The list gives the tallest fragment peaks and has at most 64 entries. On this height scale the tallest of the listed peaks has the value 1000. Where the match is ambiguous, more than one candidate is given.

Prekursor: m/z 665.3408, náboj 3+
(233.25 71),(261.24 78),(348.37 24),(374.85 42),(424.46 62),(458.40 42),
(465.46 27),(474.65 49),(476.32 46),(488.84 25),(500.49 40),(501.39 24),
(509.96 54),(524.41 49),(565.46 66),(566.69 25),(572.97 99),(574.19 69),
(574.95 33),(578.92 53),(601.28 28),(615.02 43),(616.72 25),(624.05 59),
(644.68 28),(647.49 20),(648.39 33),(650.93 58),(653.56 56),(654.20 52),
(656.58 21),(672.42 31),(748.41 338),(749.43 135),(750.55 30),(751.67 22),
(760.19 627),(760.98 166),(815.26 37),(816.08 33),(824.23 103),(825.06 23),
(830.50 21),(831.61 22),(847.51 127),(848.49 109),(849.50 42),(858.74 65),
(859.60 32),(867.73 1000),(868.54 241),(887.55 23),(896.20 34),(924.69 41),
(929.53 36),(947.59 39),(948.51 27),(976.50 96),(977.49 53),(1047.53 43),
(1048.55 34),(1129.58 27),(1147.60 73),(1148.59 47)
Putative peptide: VMTRLFDLIGMELGQDR, about even or ETKELVAEVFDGISTNNK, less likely
Peak assignments, assuming the first: 760.19 = b13(2+); 748.41 = b6; 749.43 = b6 13C; 976.50 = b8; 624.05 = y11(2+); 509.96 = y9(2+); 977.49 = b8 13C; 601.28 = b5; 488.84 = b8(2+)

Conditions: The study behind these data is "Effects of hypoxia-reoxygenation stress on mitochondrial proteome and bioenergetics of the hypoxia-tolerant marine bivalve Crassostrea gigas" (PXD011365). The sample was prepared from Magallana gigas. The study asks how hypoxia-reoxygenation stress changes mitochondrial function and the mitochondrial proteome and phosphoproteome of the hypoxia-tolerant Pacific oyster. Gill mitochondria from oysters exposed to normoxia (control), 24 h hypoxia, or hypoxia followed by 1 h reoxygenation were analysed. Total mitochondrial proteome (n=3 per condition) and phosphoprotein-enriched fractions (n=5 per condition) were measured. Sample conditions: material: gill mitochondria; extract: phosphoprotein-enriched mitochondrial proteins. Digested with trypsin. Fragments were measured at unit resolution, so match them within 0.5 m/z.